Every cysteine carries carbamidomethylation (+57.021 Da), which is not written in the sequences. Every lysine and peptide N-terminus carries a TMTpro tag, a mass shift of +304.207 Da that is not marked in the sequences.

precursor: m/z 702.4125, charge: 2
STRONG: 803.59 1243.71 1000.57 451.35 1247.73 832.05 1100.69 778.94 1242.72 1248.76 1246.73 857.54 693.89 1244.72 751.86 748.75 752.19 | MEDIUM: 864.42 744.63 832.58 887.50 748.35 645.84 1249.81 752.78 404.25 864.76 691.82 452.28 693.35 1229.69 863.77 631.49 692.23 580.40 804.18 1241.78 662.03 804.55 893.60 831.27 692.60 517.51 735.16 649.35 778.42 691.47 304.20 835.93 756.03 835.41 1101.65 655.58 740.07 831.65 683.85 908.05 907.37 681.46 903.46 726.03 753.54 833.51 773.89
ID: VINLINEER
Reliability: 99%
Formula: C55[13C]7H107N15[15N]2O19
Theoretical neutral mass: 1402.8105 Da
Precursor neutral mass: 1402.810 Da
Order taken from the database: N6-E7
Fragment ions: 1000.57: y8+, 1100.69: b7+, 857.54: b5+, 693.89: prec-H2O++, 744.63: b4+, 887.50: y7+, 404.25: b1+, 1229.69: b8+, 631.49: b3+, 517.51: b2+, 304.20: y2+, 1101.65: b7+ isotope

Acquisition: The sample was taken from Macaca mulatta. Seminal fluid proteins digested on S-Trap micro with trypsin, labelled with TMTpro 18-plex in two plexes with pooled references; 2D reversed-phase fractionation (20 fractions), 140-min LC, Orbitrap Fusion SPS-MS3. Sample conditions: run type: fraction series; material: seminal fluid; mixed conditions: pre-THC, moderate THC, heavy THC and post-discontinuation samples plus pooled reference. The peptides come from proteins digested with trypsin. Tandem mass spectra were obtained on Orbitrap Fusion. Fragment tolerance: 0.5 m/z.